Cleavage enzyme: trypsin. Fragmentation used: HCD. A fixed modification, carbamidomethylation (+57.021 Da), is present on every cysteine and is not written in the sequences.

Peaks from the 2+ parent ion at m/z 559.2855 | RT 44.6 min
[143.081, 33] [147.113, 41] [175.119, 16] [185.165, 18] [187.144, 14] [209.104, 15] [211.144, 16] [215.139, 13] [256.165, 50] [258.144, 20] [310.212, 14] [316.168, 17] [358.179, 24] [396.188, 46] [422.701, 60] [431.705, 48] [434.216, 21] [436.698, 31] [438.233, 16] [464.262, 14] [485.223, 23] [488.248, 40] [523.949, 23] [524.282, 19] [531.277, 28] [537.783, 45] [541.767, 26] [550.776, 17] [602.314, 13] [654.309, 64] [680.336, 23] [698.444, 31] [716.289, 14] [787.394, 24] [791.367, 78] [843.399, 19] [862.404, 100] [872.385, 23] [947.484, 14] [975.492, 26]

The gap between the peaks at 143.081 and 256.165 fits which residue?
The residue matching the gap of 113.084 is leucine or isoleucine (L/I), residue mass 113.084.

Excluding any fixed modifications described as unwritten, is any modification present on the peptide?
Yes, this peptide has carbamylation on the N-terminus.

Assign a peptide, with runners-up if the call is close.
(carb)-VIAHSEYQK
Assignment confidence: 99%
Competing matches: none

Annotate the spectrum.
147.113 is y1 | 438.233 is y3 | 654.309 is y5 | 791.367 is y6 | 396.188 is y6(2+) | 862.404 is y7 | 431.705 is y7(2+) | 975.492 is y8 | 488.248 is y8(2+) | 143.081 is b1 | 256.165 is b2 | 464.262 is b4 | 680.336 is b6 | 843.399 is b7 | 258.144 is y2-NH3 | 422.701 is y7-H2O(2+) | 550.776 is prec-NH3(2+) | 209.104 is int(AH)

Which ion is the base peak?
The m/z 862.404 peak is y7, meaning the last 7 residues (AHSEYQK), charge 1+.

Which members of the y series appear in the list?
y1, y3, y5, y6, y7 and y8.